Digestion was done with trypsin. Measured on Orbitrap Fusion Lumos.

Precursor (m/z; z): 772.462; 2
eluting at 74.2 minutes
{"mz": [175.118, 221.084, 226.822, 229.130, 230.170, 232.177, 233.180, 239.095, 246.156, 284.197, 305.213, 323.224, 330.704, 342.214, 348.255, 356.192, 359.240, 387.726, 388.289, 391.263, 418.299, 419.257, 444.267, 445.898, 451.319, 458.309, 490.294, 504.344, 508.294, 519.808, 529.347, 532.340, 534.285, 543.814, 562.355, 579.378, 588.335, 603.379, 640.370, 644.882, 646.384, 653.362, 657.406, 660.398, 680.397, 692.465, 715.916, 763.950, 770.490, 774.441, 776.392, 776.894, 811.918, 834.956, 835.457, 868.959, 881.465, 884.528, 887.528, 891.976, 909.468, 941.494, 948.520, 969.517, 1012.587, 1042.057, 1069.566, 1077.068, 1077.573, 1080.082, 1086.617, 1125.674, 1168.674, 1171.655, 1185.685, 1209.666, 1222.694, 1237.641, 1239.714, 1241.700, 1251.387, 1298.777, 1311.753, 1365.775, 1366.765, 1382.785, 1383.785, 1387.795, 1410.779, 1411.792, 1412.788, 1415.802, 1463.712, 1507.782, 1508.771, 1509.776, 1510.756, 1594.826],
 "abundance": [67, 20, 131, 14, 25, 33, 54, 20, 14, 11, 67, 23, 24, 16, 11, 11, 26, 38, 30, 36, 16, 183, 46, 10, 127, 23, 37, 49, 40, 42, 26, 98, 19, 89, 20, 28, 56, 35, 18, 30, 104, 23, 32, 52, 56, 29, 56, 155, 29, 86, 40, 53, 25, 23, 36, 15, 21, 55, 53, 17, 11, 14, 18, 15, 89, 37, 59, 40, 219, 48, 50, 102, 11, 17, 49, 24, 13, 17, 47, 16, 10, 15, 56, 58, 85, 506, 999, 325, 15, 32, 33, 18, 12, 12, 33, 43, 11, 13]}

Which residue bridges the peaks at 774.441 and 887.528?
With a residue mass of 113.084, leucine or isoleucine (L/I) matches the gap of 113.087.

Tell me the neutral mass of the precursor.
Multiplying (m/z − 1.00728) by 2 gives a neutral mass of 1542.909 Da.

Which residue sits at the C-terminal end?
R, arginine.

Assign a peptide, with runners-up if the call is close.
(tmtpro)-NLQNLQAVLAR
Est. probability: 0.99

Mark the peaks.
419.257 b1; 763.950 p-NH3 2+; 1125.674 y10; 532.340 b2; 1012.587 y9; 774.441 b4; 175.118 y1; 305.213 tag ion; 884.528 y8; 887.528 b5; 660.398 b3; 1086.617 b7; 504.344 a2; 1185.685 b8; 391.263 a1; 657.406 y6; 770.490 y7; 359.240 y3; 529.347 y5; 458.309 y4; 640.370 y6-NH3; 342.214 y3-NH3; 1298.777 b9; 229.130 y2-NH3; 246.156 y2; 1168.674 b8-NH3; 356.192 internal-LQN; 284.197 internal-AVL

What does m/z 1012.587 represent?
m/z 1012.587 corresponds to y9, i.e. the last 9 residues (QNLQAVLAR), charge 1+.

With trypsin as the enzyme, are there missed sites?
None were missed.